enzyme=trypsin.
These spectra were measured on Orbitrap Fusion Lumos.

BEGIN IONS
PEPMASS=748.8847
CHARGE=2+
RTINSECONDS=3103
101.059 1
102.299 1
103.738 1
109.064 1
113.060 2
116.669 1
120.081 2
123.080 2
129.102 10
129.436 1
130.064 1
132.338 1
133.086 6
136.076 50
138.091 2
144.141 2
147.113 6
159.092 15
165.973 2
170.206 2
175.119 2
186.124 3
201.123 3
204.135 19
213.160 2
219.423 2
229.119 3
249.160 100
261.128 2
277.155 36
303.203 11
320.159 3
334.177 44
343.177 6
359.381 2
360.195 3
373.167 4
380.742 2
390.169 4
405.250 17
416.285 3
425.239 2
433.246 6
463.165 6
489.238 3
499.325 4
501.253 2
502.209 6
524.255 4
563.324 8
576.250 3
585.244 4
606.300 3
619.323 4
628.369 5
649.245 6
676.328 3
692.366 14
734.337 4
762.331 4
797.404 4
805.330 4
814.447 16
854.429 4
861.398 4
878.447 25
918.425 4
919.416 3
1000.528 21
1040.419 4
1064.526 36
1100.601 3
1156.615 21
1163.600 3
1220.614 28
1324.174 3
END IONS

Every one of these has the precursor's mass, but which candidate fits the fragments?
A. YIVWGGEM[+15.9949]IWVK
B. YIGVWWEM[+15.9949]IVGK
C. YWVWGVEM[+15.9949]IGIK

Option B. b and y ions with a match: 6 for A, 14 for B and 1 for C.

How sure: secure, 99%
Explained peaks:
m/z 129.102: y1-H2O
m/z 136.076: immonium Y
m/z 147.113: y1
m/z 159.092: immonium W
m/z 186.124: y2-H2O
m/z 204.135: y2
m/z 213.160: int IV
m/z 249.160: a2
m/z 261.128: int M[+15.9949]I
m/z 277.155: b2
m/z 303.203: y3
m/z 334.177: b3
m/z 343.177: int GVW
m/z 360.195: int M[+15.9949]IV
m/z 373.167: int WW
m/z 390.169: int EM[+15.9949]I
m/z 405.250: a4
m/z 416.285: y4
m/z 433.246: b4
m/z 463.165: int WEM[+15.9949]
m/z 489.238: int EM[+15.9949]IV
m/z 499.325: y5-CH4SO
m/z 502.209: int WWE
m/z 524.255: y8-NH3^2+
m/z 563.324: y5
m/z 576.250: int WEM[+15.9949]I
m/z 619.323: b5
m/z 628.369: y6-CH4SO
m/z 649.245: int WWEM[+15.9949]
m/z 692.366: y6
m/z 814.447: y7-CH4SO
m/z 878.447: y7
m/z 1000.528: y8-CH4SO
m/z 1064.526: y8
m/z 1156.615: y10-CH4SO
m/z 1163.600: y9
m/z 1220.614: y10